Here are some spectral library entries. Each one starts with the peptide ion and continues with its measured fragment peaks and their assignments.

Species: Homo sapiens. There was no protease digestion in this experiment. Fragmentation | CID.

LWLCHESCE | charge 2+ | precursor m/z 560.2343
```text
151.086 = 43
151.094 = 24
178.245 = 67
189.087 = 5
192.220 = 4
199.150 = 5
217.081 = 26
223.071 = 11
232.564 = 5
234.063 = 7
251.066 = 50 y2
252.125 = 5
288.464 = 5
326.130 = 5
338.097 = 5 y3
435.201 = 7 b7++
443.188 = 6
480.309 = 10
481.246 = 6
502.796 = 4
516.265 = 9 b4
519.759 = 30
529.241 = 6
531.313 = 5
533.543 = 7
538.235 = 7
541.799 = 7
542.222 = 18
542.721 = 19
543.232 = 6
545.964 = 6
569.822 = 6
577.814 = 10
604.201 = 30 y5
620.244 = 6
622.350 = 7
653.324 = 7 b5
662.365 = 6
703.265 = 21
782.367 = 9 b6
816.350 = 7
851.386 = 7 b7-H2O
860.457 = 6
869.307 = 9
869.397 = 100 b7
878.471 = 25
885.376 = 7
903.382 = 64
1034.184 = 5
```
Match probability: 90%

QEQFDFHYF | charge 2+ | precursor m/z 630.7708
```text
178.250 = 11
241.082 = 1 b2-NH3
279.133 = 1
285.133 = 1
318.180 = 1
329.148 = 3 y2
369.139 = 13 b3-NH3
391.159 = 1 int(QFD)
444.310 = 3
445.309 = 5
448.196 = 1 y3-H2O
457.691 = 13 b7-H2O++
463.324 = 3
466.207 = 7 y3
484.228 = 6
488.211 = 1
493.211 = 1 y7-H2O++
502.218 = 3 y7++
509.757 = 3
516.206 = 5 b4-NH3
519.771 = 1
526.771 = 2
529.280 = 1
539.223 = 10 b8-H2O++
540.771 = 21
548.227 = 3 b8++
563.848 = 1
594.364 = 4
599.256 = 1
612.374 = 100
612.548 = 3
612.759 = 1
613.276 = 20 y4
613.747 = 1
648.262 = 1 b5
649.295 = 1
666.003 = 1
703.388 = 2
726.837 = 1
728.302 = 20 y5
736.915 = 4
737.163 = 15
737.414 = 14
742.384 = 1
761.435 = 1
765.180 = 7
765.434 = 12
765.684 = 11
777.317 = 5 b6-H2O
778.308 = 3 b6-NH3
785.068 = 13
820.380 = 1
875.368 = 10 y6
914.376 = 7 b7-H2O
932.391 = 1 b7
943.461 = 4
967.451 = 12
982.531 = 3
986.403 = 1 y7-NH3
1003.428 = 3 y7
1018.508 = 3
1056.544 = 7
1078.424 = 1 b8-NH3
1080.531 = 4
```
Match probability: 99%

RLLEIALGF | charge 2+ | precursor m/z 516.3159
```text
151.055 = 2
151.061 = 2
151.069 = 2
151.084 = 16
151.094 = 15
151.109 = 2
151.132 = 2
166.086 = 16 y1
177.102 = 6
178.246 = 13
187.143 = 4
205.097 = 4 y2-H2O
215.139 = 4
221.084 = 5
223.107 = 46 y2
239.095 = 7
292.128 = 9
336.191 = 19 y3
355.069 = 5
380.244 = 2
383.274 = 4 b3
405.211 = 6
405.264 = 9 b7++
407.227 = 17 y4
413.264 = 9
414.269 = 40
419.227 = 11
419.778 = 2
422.769 = 2
433.775 = 28 b8++
442.259 = 2
451.265 = 1
465.296 = 4
486.221 = 5
486.267 = 2
489.073 = 5
490.070 = 2
493.311 = 4
494.229 = 4
495.228 = 7
498.084 = 8
498.222 = 2
498.372 = 12
499.064 = 5
499.235 = 2
499.275 = 5
501.017 = 13
512.319 = 4 b4
529.260 = 4
614.349 = 14
625.401 = 20 b5
628.329 = 9
628.412 = 2
649.357 = 2 y6
696.439 = 33 b6
723.400 = 2
741.411 = 6
753.459 = 1
800.473 = 10
809.522 = 100 b7
818.489 = 7
866.544 = 51 b8
900.528 = 2
902.465 = 2
```
Match probability: 99%

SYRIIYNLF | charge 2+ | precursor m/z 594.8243
```text
178.245 = 18
178.254 = 6
228.133 = 2 int(NL)
279.169 = 8 y2
355.069 = 20
357.066 = 20
366.201 = 2
391.194 = 2 int(IYN)
393.213 = 5 y3
407.203 = 8 b3
447.231 = 2 b7-NH3++
455.742 = 6 b7++
456.245 = 6 b7++ iso1
489.774 = 7
498.287 = 37
503.281 = 5 b8-H2O++
503.771 = 24 b8-NH3++
512.284 = 100 b8++
520.286 = 2 b4
528.761 = 2
539.248 = 5 y4-NH3
556.276 = 26 y4
573.448 = 2
576.389 = 2
576.457 = 2
576.703 = 3
576.770 = 2
577.301 = 2
577.365 = 5
577.761 = 2
586.496 = 2
586.544 = 4
599.424 = 6
600.340 = 2
600.388 = 3
600.436 = 2
600.486 = 2
606.618 = 2
613.595 = 5
613.657 = 2
613.747 = 2
616.509 = 5
625.525 = 2
627.656 = 2
633.371 = 37 b5
635.920 = 2
639.334 = 2
669.358 = 2 y5
676.328 = 6
713.349 = 2
782.443 = 3 y6
796.431 = 16 b6
823.394 = 11
824.407 = 2
826.425 = 2
858.431 = 2
876.498 = 2
877.496 = 6
893.446 = 2 b7-NH3
910.483 = 16 b7
988.511 = 5
989.495 = 9
1006.534 = 5 b8-NH3
1023.565 = 28 b8
```
Match probability: 99%

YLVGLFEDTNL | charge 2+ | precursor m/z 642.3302
```text
178.248 = 30
277.153 = 3 b2
376.221 = 3 b3
422.268 = 5
440.278 = 13
458.290 = 17
462.219 = 10 y4
476.299 = 39
518.335 = 8 a5
543.360 = 3
546.328 = 50 b5
559.834 = 3
571.318 = 5
572.219 = 4
589.330 = 11
589.849 = 3
590.159 = 8
591.260 = 14 y5
591.821 = 4
591.866 = 5
600.746 = 4
601.398 = 3
607.339 = 57
607.857 = 4
610.014 = 4
610.079 = 3
619.816 = 3
624.346 = 4
624.471 = 3
624.993 = 3
625.296 = 4
625.351 = 100
625.504 = 3
655.835 = 4
656.999 = 3
658.073 = 13
665.474 = 3
667.890 = 4
669.610 = 4
672.951 = 3
680.275 = 4
683.025 = 5
683.249 = 4
684.883 = 3
687.352 = 3
690.701 = 11
693.394 = 12 b6
694.717 = 3
696.799 = 7
697.484 = 4
697.551 = 3
697.917 = 3
705.265 = 4
707.123 = 5
721.308 = 3 y6-NH3
736.131 = 3
738.328 = 46 y6
782.228 = 8
807.498 = 3
822.437 = 12 b7
908.435 = 14 y8
1038.499 = 4
1152.560 = 14 b10
1153.542 = 27
```
Match probability: 99%

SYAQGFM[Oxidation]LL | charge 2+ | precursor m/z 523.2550
```text
143.818 = 7
151.025 = 6
151.045 = 7
151.055 = 6
151.065 = 6
151.075 = 11
151.086 = 73
151.098 = 37
151.108 = 8
151.118 = 11
151.129 = 6
151.138 = 7
151.147 = 5
151.158 = 5
168.597 = 6
178.249 = 71
212.452 = 6
223.107 = 9 a2
245.186 = 26 y2
251.102 = 12 b2
283.048 = 13
301.059 = 36
303.055 = 10
322.139 = 12 b3
392.220 = 92 y3
450.198 = 37 b4
452.590 = 7
456.664 = 7
462.321 = 8
489.274 = 27
505.242 = 22
505.352 = 35
506.313 = 9
507.102 = 89
534.358 = 7
534.852 = 12
537.355 = 42
541.727 = 7
541.865 = 8
541.909 = 11
545.059 = 10
556.272 = 29
559.432 = 8
568.024 = 7
596.310 = 59 y5
646.702 = 7
654.287 = 100 b6
674.433 = 8
724.372 = 10 y6
801.324 = 36 b7
914.406 = 44 b8
```
Match probability: 99%